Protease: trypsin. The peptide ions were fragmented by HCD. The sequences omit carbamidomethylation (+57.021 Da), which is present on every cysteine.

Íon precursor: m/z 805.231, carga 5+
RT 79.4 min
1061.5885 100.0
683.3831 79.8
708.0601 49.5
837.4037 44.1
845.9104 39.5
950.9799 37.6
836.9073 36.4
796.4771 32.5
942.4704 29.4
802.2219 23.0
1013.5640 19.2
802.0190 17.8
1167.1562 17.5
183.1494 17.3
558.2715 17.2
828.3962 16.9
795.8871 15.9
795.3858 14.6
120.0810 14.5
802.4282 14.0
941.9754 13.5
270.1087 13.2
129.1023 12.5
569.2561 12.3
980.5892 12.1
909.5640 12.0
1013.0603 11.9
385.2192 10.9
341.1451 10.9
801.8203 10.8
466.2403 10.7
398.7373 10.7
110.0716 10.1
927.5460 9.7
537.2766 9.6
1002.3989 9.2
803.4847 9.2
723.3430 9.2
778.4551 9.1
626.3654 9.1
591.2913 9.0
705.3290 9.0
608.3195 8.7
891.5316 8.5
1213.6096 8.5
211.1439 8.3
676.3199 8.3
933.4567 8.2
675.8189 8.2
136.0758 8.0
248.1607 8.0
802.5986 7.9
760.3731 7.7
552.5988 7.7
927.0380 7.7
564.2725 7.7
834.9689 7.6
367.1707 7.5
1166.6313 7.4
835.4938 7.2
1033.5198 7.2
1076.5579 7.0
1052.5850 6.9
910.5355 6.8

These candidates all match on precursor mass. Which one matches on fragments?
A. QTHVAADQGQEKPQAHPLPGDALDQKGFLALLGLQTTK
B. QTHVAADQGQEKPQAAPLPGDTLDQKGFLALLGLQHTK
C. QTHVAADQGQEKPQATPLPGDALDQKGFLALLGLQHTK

The answer is C, QTHVAADQGQEKPQATPLPGDALDQKGFLALLGLQHTK. Matched b and y ion counts: 7 for A, 16 for B and 21 for C.

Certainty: confident
Labelled peaks:
  110.0716 H immonium
  120.0810 F immonium
  129.1023 y1-H2O
  183.1494 internal PL-CO
  211.1439 internal PL
  248.1607 y2
  270.1087 internal PGD
  341.1451 internal PGDA
  367.1707 b3
  385.2192 y3
  398.7373 y7^2
  466.2403 b4
  537.2766 b5
  564.2725 b16^3
  569.2561 internal PGDALD
  591.2913 b6-NH3
  608.3195 b6
  626.3654 y5
  683.3831 y6
  705.3290 b7-H2O
  708.0601 y20^3
  723.3430 b7
  778.4551 y7-H2O
  795.3858 b15^2
  795.8871 b15^2 M+1
  796.4771 y7
  801.8203 precursor-NH3^5
  802.0190 precursor-NH3^5 M+1
  802.2219 precursor-NH3^5 M+2
  802.4282 precursor-NH3^5 M+3
  834.9689 y15^2
  836.9073 b16-H2O^2
  837.4037 b16-NH3^2
  845.9104 b16^2
  927.0380 y17^2
  927.5460 y17^2 M+1
  941.9754 b18-H2O^2
  942.4704 b18-NH3^2
  950.9799 b18^2
  980.5892 y9
  1013.0603 y19^2
  1013.5640 y19^2 M+1
  1052.5850 y20-H2O^2
  1061.5885 y20^2